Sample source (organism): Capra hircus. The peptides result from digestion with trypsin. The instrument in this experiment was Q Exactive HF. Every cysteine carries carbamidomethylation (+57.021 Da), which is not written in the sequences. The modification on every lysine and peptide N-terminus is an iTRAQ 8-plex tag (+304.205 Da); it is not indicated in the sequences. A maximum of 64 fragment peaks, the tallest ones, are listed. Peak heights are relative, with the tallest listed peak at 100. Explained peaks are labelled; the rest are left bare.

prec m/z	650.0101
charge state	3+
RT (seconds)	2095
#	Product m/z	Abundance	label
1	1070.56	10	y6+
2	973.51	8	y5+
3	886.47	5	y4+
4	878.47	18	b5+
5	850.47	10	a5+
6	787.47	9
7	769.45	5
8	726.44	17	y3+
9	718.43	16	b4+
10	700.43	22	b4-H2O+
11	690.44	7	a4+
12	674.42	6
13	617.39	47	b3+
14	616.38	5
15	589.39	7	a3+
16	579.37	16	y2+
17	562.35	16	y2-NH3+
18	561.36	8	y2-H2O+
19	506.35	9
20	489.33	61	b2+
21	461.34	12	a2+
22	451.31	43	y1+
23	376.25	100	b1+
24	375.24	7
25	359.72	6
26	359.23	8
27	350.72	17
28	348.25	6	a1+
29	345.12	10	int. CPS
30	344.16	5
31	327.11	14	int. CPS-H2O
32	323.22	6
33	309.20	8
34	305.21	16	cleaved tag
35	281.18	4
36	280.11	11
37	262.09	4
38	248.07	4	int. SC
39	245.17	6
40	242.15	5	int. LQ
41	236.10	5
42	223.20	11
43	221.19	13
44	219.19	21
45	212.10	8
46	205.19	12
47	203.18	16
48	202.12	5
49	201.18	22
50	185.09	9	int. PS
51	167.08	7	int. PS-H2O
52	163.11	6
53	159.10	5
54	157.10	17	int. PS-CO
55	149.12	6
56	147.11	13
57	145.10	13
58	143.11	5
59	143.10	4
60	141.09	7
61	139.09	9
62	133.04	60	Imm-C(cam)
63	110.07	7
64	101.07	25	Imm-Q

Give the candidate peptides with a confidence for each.
ALQTCPSCFQK [0.99]